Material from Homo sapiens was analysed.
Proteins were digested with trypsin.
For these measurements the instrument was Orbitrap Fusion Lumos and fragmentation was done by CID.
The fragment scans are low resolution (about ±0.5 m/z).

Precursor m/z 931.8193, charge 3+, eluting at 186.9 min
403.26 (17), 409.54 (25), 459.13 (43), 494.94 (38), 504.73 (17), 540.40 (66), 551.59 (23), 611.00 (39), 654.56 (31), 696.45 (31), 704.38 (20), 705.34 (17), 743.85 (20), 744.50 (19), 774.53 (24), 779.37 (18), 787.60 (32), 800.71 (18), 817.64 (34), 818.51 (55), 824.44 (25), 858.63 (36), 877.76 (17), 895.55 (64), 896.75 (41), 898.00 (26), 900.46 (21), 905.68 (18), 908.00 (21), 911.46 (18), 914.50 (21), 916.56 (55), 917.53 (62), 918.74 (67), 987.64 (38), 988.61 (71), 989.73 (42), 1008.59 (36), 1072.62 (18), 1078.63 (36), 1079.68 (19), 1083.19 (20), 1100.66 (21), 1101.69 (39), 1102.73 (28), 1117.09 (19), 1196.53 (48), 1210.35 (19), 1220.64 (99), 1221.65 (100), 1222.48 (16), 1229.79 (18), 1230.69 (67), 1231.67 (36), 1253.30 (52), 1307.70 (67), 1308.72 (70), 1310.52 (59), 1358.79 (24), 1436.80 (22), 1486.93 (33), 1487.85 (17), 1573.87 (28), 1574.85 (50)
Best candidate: (+229.16)-TC(+57.02)N(+0.98)VLVALEQQSPDIAQGVHLDR, probable
Mods: a TMT 6/10/11-plex tag on the N-terminus, carbamidomethylation on C2 and deamidation on N3
Precursor error: +1.1 ppm
Precursor neutral mass: 2792.436 Da
Fragment assignments: 403.26 (y3); 540.40 (y4); 696.45 (y6); 824.44 (y7); 895.55 (y8); 1008.59 (y9); 1220.64 (y11); 611.00 (y11++); 1307.70 (y12); 654.56 (y12++); 818.51 (b5); 917.53 (b6); 1101.69 (b8); 551.59 (b8++); 1230.69 (b9); 1358.79 (b10); 1486.93 (b11); 743.85 (b11++); 1573.87 (b12); 787.60 (b12++); 1196.53 (b20++); 1310.52 (b22++); 900.46 (b6-NH3); 988.61 (b7 or y18++); 896.75 (y8 isotope); 1102.73 (b8 isotope); 1231.67 (b9 isotope); 1487.85 (b11 isotope)